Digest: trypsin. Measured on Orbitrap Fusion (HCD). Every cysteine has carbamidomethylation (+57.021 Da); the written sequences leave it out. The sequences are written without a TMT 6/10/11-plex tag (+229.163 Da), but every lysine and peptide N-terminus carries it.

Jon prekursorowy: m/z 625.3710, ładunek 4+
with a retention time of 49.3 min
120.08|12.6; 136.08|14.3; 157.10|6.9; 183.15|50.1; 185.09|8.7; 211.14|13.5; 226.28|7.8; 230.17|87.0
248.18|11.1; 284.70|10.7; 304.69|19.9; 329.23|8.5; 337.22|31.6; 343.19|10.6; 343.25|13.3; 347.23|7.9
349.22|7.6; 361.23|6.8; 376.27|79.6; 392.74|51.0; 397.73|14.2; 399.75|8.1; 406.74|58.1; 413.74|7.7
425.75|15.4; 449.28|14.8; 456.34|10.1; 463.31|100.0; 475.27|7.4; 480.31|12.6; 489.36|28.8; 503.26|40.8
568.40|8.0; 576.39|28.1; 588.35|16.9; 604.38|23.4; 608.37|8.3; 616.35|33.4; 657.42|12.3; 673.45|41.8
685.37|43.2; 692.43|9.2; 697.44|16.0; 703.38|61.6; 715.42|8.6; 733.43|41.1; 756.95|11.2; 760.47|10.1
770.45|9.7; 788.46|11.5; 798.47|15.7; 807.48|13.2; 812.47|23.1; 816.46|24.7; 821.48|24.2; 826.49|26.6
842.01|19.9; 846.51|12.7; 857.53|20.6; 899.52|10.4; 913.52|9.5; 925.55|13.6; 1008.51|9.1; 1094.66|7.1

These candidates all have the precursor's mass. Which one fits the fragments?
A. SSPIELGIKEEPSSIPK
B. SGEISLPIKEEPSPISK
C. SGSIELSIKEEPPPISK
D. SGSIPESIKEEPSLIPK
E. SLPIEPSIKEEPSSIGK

B fits best. Count of matched b and y ions: 9 for A, 16 for B, 9 for C, 1 for D and 1 for E.

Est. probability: 0.99
Assigned peaks: 376.27 is y1, 463.31 is y2, 576.39 is y3, 673.45 is y4, 337.22 is y4^2+, 760.47 is y5, 857.53 is y6, 842.01 is y11^2+, 503.26 is b3, 616.35 is b4, 703.38 is b5, 816.46 is b6, 913.52 is b7, 692.43 is b9^2+, 756.95 is b10^2+, 821.48 is b11^2+, 685.37 is b5-18, 812.47 is b11-18^2+, 475.27 is a3, 588.35 is a4, 788.46 is a6, 157.10 is int. PS-28, 183.15 is int. LP-28, 185.09 is int. PS, 211.14 is int. LP, 568.40 is int. PIK, 697.44 is int. PIKE, 826.49 is int. PIKEE, 230.17 is whole tag